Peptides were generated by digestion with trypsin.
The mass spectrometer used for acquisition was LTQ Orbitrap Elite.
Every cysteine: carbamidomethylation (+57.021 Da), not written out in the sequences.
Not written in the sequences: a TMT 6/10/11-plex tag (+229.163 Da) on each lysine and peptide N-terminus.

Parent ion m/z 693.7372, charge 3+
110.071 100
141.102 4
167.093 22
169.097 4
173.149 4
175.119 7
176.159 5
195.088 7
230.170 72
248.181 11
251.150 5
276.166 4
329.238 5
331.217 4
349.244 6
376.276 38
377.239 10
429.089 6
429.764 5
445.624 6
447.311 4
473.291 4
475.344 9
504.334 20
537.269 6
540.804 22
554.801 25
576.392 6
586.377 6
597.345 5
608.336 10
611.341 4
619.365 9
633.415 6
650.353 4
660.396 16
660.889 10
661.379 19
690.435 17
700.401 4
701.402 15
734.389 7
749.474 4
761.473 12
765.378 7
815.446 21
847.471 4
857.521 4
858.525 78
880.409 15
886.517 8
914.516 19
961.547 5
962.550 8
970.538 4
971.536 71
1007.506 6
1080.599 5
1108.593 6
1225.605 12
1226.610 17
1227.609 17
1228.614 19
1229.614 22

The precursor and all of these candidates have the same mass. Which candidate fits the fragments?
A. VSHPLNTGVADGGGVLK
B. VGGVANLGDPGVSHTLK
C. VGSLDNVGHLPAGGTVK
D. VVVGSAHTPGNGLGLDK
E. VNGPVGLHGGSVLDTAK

VGSLDNVGHLPAGGTVK (C).

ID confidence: almost certain
Marked peaks:
m/z 110.071: immonium H
m/z 858.525: y7+
m/z 230.170: intact tag
m/z 971.536: b8+
m/z 376.276: y1+
m/z 554.801: b9++
m/z 167.093: internal GH-CO
m/z 815.446: b6+
m/z 914.516: b7+
m/z 690.435: y5+
m/z 701.402: b5+
m/z 761.473: y6+
m/z 475.344: y2+
m/z 886.517: a7+
m/z 195.088: internal GH
m/z 586.377: b4+
m/z 1108.593: b9+
m/z 633.415: y4+
m/z 576.392: y3+
m/z 329.238: b1+
m/z 429.764: y7++
m/z 1080.599: a9+
m/z 251.150: internal HL
m/z 141.102: internal PA-CO
m/z 473.291: b3+
m/z 169.097: internal PA
m/z 847.471: y15++
m/z 611.341: b10++